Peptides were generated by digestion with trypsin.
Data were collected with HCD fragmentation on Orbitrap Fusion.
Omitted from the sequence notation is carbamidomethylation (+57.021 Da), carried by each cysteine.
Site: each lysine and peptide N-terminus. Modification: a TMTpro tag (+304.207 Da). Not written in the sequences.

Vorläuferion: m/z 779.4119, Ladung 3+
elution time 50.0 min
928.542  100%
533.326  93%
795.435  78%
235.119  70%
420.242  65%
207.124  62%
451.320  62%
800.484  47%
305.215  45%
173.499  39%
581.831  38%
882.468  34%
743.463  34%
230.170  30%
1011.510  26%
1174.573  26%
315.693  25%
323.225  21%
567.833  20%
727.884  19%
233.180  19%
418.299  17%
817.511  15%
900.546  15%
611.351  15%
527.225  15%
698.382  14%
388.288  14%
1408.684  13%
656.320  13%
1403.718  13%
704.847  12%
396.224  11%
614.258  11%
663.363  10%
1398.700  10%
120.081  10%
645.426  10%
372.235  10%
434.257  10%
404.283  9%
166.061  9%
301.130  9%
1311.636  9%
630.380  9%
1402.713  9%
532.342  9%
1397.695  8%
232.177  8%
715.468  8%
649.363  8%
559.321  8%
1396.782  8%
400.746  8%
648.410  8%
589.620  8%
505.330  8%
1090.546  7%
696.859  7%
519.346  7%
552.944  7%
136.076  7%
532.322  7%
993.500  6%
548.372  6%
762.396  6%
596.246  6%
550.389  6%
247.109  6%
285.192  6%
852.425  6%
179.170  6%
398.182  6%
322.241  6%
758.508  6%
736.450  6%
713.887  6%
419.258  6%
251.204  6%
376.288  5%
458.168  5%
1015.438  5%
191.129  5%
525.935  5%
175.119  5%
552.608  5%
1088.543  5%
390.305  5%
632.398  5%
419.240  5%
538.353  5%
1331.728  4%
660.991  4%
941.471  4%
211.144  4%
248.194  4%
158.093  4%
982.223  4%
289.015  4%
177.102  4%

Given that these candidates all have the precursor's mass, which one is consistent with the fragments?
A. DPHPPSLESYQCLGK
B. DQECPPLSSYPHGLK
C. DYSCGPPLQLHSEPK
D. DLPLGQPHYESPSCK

Candidate D.

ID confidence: confident
Ion assignments:
imm Y	136.076
int(PH-28)	207.124
int(LP)	211.144
int(PH)	235.119
int(HY)	301.130
intact tag	305.215
int(PLGQ)	396.224
int(PHY)	398.182
b1	420.242
y1	451.320
a2	505.330
int(PHYE)	527.225
b2	533.326
b8(2+)	581.831
y2	611.351
int(PHYES)	614.258
b3	630.380
y8(2+)	656.320
b9(2+)	663.363
y3	698.382
y9(2+)	704.847
a4	715.468
b10(2+)	727.884
b4	743.463
b11-18(2+)	762.396
y4	795.435
b5	800.484
y5	882.468
a6	900.546
b6	928.542
y6-18	993.500
y6	1011.510
y7	1174.573
y8	1311.636
y9	1408.684